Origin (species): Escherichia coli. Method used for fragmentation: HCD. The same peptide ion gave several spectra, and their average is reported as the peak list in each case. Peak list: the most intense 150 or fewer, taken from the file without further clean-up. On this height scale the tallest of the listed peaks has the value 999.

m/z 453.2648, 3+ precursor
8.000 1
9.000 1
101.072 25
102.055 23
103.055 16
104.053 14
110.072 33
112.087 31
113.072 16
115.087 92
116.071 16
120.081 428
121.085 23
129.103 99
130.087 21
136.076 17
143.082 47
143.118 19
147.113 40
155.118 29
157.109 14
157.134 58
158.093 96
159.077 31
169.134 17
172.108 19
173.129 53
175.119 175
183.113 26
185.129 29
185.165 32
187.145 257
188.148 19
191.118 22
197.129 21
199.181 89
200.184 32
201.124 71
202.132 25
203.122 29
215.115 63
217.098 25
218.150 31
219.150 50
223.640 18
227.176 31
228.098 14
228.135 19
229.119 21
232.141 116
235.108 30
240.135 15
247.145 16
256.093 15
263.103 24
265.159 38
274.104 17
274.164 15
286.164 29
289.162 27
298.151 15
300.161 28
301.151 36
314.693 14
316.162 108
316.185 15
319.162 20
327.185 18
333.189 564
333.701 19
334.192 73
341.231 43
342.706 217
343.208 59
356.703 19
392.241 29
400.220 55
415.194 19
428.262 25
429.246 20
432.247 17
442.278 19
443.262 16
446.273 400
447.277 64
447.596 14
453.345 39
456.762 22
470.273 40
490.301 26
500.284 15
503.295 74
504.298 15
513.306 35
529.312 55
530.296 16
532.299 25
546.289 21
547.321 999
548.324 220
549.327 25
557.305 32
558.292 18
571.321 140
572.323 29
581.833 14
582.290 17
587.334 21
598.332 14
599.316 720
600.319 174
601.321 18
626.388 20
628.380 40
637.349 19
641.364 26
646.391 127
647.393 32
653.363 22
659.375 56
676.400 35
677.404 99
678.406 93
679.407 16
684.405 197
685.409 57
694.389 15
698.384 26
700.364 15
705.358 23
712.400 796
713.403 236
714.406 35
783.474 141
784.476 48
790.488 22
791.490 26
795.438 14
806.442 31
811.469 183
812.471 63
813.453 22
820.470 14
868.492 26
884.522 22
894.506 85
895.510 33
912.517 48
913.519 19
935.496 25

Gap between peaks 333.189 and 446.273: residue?
Observed 113.084, residue mass 113.084, matched to leucine or isoleucine (L/I).

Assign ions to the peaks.
175.119 = y1 +R, 232.141 = y2 +G, 333.189 = y3 +T, 446.273 = y4 +L, 223.640 = y4^2, 547.321 = y5 +T, 274.164 = y5^2, 646.391 = y6 +V, 587.334 = y10^2, 185.129 = b2 +AL, 341.231 = b3 +R, 470.273 = b4 +E, 599.316 = b5 +E, 300.161 = b5^2, 712.400 = b6 +L, 356.703 = b6^2, 811.469 = b7 +V, 912.517 = b8 +T, 456.762 = b8^2, 513.306 = b9^2 +L, 157.109 = y1-H2O, 158.093 = y1-NH3, 215.115 = y2-NH3, 316.162 = y3-NH3, 428.262 = y4-H2O, 429.246 = y4-NH3, 529.312 = y5-H2O, 530.296 = y5-NH3, 265.159 = y5-H2O^2, 628.380 = y6-H2O, 314.693 = y6-H2O^2, 582.290 = b5-NH3, 694.389 = b6-H2O, 894.506 = b8-H2O, 157.134 = a2, 442.278 = a4, 571.321 = a5, 684.405 = a6, 783.474 = a7, 884.522 = a8, 159.077 = internal-TG, 173.129 = internal-VT-CO, 183.113 = internal-VT-H2O, 201.124 = internal-VT, 316.185 = internal-TLT, 415.194 = internal-REE, 102.055 = immonium E, 112.087 = immonium R-NH3, 334.192 = y3 iso1, 447.277 = y4 iso1, 548.324 = y5 iso1, 549.327 = y5 iso2, 572.323 = a5 iso1, 600.319 = b5 iso1, 601.321 = b5 iso2, 647.393 = y6 iso1, 685.409 = a6 iso1, 713.403 = b6 iso1, 714.406 = b6 iso2, 784.476 = a7 iso1, 812.471 = b7 iso1, 895.510 = b8-H2O iso1, 913.519 = b8 iso1

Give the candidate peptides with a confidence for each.
ALREELVTLTGR (99%)

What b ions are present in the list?
b2, b3, b4, b5, b6, b7, b8 and b9.

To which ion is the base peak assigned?
m/z 547.321 represents y5, namely the last 5 residues (TLTGR), charge 1+.

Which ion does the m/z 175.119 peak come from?
The ion observed at m/z 175.119 is y1. It represents the last residue (R), charge 1+.